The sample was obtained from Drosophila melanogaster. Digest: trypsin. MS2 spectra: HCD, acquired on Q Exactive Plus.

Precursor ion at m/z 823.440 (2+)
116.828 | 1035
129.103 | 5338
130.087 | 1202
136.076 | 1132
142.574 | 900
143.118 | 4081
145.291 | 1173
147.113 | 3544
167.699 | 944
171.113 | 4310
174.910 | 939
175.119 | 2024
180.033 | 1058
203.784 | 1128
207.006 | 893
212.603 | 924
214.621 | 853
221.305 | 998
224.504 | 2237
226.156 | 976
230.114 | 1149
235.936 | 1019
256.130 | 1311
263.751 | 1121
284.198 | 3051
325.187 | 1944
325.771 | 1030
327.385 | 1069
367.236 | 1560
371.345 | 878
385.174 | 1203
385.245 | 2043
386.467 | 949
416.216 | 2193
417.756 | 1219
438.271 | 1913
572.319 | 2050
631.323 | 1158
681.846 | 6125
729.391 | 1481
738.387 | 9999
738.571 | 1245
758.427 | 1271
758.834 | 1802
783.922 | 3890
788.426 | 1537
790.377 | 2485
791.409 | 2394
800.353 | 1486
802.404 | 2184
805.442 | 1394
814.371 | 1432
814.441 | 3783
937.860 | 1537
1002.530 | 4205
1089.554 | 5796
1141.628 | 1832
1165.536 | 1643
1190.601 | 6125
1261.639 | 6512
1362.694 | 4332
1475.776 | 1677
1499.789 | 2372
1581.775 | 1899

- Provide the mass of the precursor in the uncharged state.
  A neutral mass of 1644.865 Da follows from (m/z − 1.00728) × 2.

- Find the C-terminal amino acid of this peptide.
  It is lysine (K).

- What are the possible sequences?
  1. AVLTATSSLTERGPDK (firm, 99%)

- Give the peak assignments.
  147.11  y(1)
416.22  y(4)
572.32  y(5)
802.40  y(7)
1002.53  y(9)
1089.55  y(10)
1190.60  y(11)
1261.64  y(12)
631.32  y(12) 2+
1362.69  y(13)
681.85  y(13) 2+
1475.78  y(14)
738.39  y(14) 2+
171.11  b(2)
284.20  b(3)
385.25  b(4)
1499.79  b(15)
129.10  y(1)-H2O
130.09  y(1)-NH3
729.39  y(14)-H2O 2+
367.24  b(4)-H2O
438.27  b(5)-H2O
143.12  a(2)
814.44  precursor-H2O 2+

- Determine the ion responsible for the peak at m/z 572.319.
  The signal at m/z 572.319 corresponds to y(5), namely the last 5 residues (RGPDK), charge 1+.

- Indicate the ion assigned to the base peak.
  It is y(14) 2+ at m/z 738.387: the last 14 residues (LTATSSLTERGPDK), charge 2+.

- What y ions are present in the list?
  y1, y4, y5, y7, y9, y10, y11, y12, y13 and y14.